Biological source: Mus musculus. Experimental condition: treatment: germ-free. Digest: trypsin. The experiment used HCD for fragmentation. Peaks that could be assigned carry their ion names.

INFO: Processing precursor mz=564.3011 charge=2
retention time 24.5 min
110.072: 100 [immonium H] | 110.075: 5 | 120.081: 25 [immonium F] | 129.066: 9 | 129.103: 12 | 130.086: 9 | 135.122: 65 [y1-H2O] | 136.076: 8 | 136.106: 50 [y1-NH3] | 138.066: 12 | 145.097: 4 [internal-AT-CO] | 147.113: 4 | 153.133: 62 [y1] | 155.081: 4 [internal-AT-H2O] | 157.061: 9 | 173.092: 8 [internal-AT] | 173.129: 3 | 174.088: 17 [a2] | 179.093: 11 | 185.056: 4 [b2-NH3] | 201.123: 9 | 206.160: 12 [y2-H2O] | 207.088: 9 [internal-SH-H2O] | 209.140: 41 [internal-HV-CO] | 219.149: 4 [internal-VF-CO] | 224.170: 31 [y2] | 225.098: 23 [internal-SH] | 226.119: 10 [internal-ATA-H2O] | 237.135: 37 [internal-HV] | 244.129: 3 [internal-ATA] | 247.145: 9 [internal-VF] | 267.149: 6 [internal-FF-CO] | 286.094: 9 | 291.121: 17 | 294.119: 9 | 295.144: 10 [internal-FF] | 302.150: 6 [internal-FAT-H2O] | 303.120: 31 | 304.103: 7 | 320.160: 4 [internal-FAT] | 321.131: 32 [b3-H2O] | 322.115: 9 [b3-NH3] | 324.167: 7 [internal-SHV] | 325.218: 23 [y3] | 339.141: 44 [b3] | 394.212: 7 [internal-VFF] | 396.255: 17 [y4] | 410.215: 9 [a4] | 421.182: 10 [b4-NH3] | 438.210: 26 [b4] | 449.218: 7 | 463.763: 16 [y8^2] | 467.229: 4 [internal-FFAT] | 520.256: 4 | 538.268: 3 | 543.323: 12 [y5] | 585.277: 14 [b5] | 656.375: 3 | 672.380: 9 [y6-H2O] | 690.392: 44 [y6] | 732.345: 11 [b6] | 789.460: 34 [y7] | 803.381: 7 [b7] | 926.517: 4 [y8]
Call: NSHVFFATAK(+6)
Est. probability: 99%
Other possibilities: none close
Modified residues: a heavy SILAC label on K10
Bonds covered: 8 of 9
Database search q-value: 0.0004
Observed mass: 1126.588 Da
Order not shown by the fragments: N1-S2